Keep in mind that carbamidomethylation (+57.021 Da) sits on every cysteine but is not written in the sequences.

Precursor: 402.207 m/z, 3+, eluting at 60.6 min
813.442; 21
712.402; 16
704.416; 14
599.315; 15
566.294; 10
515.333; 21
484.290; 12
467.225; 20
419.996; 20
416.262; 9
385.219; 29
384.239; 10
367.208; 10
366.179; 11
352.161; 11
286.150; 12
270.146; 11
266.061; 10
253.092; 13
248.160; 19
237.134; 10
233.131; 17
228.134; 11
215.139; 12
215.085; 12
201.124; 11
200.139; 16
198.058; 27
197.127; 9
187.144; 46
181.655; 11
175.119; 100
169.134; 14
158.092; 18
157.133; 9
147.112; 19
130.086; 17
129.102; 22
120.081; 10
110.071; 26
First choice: M[Oxidation]MITLDHVTK (prob. 0.55); else MM[Oxidation]ITLDHVTK (prob. 0.45)
The fragments leave the site open.
From protein: Cell division ATP-binding protein FtsE (ftsE, O05779) | Protein positions: 1-10
Fragment matches for the first candidate: immonium H (110.071), y1-H2O (129.102), y7 (813.442), internal-TLDH (467.225), y2 (248.160), y1 (147.112), y1-NH3 (130.086), y6 (712.402), y5 (599.315), y4 (484.290), b2-CH4SO (215.085), internal-DHV (352.161), internal-LDH (366.179)

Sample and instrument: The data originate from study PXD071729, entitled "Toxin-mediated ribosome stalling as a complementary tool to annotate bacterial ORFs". Species of origin: Mycobacterium tuberculosis H37Rv. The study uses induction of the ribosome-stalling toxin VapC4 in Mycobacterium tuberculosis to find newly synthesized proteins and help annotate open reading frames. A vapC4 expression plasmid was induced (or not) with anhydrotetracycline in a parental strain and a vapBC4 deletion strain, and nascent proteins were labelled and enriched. Proteolytic enzyme: trypsin. MS used: Orbitrap Eclipse.